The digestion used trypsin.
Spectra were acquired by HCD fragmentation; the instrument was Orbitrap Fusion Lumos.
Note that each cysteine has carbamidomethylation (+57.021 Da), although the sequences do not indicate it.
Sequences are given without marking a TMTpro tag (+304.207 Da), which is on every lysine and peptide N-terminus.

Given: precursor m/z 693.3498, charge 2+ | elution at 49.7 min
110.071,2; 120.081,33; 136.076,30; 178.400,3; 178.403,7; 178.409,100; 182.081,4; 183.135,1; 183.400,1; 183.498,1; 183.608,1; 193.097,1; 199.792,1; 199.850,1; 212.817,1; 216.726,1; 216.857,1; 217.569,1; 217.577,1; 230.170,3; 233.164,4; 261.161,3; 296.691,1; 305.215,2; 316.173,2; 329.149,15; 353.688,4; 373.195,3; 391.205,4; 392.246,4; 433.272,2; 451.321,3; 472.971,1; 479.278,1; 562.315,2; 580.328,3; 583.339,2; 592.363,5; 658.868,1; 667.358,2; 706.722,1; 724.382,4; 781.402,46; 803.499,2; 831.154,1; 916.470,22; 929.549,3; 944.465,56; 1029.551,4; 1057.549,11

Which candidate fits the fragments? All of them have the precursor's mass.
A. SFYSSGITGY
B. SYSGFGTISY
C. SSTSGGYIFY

Answer: C (SSTSGGYIFY).

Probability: 99%
Explained peaks:
182.081  y1 +Y
329.149  y2 +F
392.246  b1 +S
479.278  b2 +S
580.328  b3 +T
667.358  b4 +S
724.382  b5 +G
781.402  b6 +G
944.465  b7 +Y
1057.549  b8 +I
562.315  b3-H2O
916.470  a7
1029.551  a8
233.164  internal-IF-CO
261.161  internal-IF
120.081  imm. F
136.076  imm. Y
305.215  intact tag